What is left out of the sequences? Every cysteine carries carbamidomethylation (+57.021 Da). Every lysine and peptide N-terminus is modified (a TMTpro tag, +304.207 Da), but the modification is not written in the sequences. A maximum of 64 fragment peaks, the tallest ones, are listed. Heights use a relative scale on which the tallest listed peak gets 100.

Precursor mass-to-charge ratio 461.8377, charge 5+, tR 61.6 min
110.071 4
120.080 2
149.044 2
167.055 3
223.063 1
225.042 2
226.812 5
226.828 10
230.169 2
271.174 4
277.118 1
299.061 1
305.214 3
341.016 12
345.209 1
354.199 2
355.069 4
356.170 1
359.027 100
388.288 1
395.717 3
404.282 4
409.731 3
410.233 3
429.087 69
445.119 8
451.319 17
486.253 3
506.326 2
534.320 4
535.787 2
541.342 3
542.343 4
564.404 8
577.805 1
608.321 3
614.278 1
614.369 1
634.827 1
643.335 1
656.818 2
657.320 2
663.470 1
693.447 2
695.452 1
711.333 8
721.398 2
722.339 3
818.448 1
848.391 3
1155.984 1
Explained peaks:
  614.278 y5
  711.333 y6 +P
  356.170 y6++
  848.391 y7 +H
  656.818 y11++
  722.339 y12++ +M
  534.320 b3 +TGA
  506.326 a3
  110.071 immonium H
  305.214 cleaved tag
  657.320 y11++ iso1
Sequences that fit:
  TGAAGSLMDVLHHPGMNHR, 0.90
Calculated monoisotopic mass: 2304.1540 Da
Error: -0.8 ppm
Matched intensity: 10%
Bond coverage: 6 of 18
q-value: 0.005
Order taken from the database: T1-A3, A4-L7, D9-H12, G15-R19

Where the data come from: The sample was digested using trypsin. MS used: Orbitrap Fusion Lumos.